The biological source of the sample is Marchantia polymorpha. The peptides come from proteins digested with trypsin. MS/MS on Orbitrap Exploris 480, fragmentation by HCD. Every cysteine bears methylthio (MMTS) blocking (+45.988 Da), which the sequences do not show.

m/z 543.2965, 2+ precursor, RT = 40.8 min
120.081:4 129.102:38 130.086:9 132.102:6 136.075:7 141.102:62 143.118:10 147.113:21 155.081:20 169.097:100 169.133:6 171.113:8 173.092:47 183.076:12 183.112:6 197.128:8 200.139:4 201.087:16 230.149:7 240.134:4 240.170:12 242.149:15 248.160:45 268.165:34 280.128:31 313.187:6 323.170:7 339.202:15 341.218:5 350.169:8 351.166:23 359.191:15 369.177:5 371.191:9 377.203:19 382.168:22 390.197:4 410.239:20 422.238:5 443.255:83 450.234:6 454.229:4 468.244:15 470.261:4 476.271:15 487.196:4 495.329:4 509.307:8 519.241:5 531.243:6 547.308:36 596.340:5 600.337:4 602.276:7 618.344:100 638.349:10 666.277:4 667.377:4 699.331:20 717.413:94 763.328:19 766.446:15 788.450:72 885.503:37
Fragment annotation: 147.113 [y(1) +K], 248.160 [y(2) +T], 377.203 [y(3) +E], 476.271 [y(4) +V], 547.308 [y(5) +A], 618.344 [y(6) +A], 717.413 [y(7) +V], 788.450 [y(8) +A], 885.503 [y(9) +P], 443.255 [y(9)(2+)], 201.087 [b(2) +EA], 369.177 [b(4) +PA], 468.244 [b(5) +V], 129.102 [y(1)-18], 130.086 [y(1)-17], 230.149 [y(2)-18], 359.191 [y(3)-18], 600.337 [y(6)-18], 470.261 [y(10)-17(2+)], 183.076 [b(2)-18], 280.128 [b(3)-18], 351.166 [b(4)-18], 450.234 [b(5)-18], 173.092 [a(2)], 141.102 [internal AP-28], 169.097 [internal AP], 240.134 [internal APA], 242.149 [internal AVA], 268.165 [internal PAV], 313.187 [internal AVAA], 339.202 [internal APAV], 341.218 [internal VAAV], 371.191 [internal AAVE], 410.239 [internal PAVAA], 509.307 [internal PAVAAV]
First choice: EAPAVAAVETK
Conf.: 0.99
Also possible: none in contention
Error: +1.8 ppm
Explained intensity: 81%
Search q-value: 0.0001
Protein: Uncharacterized protein (AXG93_2381s1380, A0A176VQ56)
Position in protein: 3959-3969
Taxon: Marchantia polymorpha
Measured neutral mass: 1084.578 Da
Residues the ladder does not order: E1-A2
Probable second peptide in the scan: VAKPVVGDVPM[Oxidation]EEGGK (3+, m/z 543.28): 171.113 [b(2)], 390.197 [y(4)], 495.329 [b(5)], 519.241 [y(5)], 666.277 [y(6)], 763.328 [y(7)], 766.446 [b(8)]